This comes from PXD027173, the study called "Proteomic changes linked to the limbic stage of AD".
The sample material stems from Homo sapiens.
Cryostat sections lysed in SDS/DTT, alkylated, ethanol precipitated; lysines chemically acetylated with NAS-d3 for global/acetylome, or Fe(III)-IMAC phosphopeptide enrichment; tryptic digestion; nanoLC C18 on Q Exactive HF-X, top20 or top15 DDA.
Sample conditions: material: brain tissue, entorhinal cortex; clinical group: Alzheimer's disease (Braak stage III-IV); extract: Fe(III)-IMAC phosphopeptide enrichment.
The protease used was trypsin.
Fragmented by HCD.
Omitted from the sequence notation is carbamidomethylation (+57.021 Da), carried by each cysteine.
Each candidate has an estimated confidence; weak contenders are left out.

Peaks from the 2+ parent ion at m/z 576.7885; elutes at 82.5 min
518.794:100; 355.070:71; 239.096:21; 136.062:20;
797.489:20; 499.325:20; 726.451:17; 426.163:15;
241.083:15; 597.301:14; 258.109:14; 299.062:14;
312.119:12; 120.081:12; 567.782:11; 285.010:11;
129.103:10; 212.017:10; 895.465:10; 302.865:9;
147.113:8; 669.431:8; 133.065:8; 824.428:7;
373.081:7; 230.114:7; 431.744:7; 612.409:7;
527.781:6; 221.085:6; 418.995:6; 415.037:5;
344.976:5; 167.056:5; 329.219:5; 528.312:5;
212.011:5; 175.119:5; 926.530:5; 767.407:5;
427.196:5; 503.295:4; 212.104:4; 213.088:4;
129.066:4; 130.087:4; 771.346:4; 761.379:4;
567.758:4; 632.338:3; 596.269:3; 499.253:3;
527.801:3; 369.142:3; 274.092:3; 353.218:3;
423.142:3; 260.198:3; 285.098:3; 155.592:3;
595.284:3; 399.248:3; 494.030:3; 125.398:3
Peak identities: 129.103 -> y1-H2O | 130.087 -> y1-NH3 | 147.113 -> y1 | 230.114 -> a2 | 241.083 -> b2-NH3 | 258.109 -> b2 | 260.198 -> y2 | 312.119 -> b3-NH3 | 329.219 -> y3-H3PO4 | 369.142 -> b4-NH3 | 399.248 -> y9-H3PO4^2 | 426.163 -> b5-NH3 | 427.196 -> y3 | 499.325 -> y5-H3PO4 | 527.801 -> precursor-H3PO4^2 | 567.782 -> precursor-H2O^2 | 595.284 -> b7-H2O | 596.269 -> b7-NH3 | 597.301 -> y5 | 612.409 -> y6-H3PO4 | 669.431 -> y7-H3PO4 | 726.451 -> y8-H3PO4 | 767.407 -> y7 | 797.489 -> y9-H3PO4 | 824.428 -> y8 | 895.465 -> y9 | 926.530 -> y10-H3PO4
Plausible peptides:
1. QEAGGLGIS(ph)IK | confident, 99%
Mods: phosphorylation on S9; Elemental formula: C46H82N13O19P; Precursor error: +3.2 ppm; Matched intensity: 38%; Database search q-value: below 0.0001; Taxon: Homo sapiens; Measured neutral mass: 1151.562 Da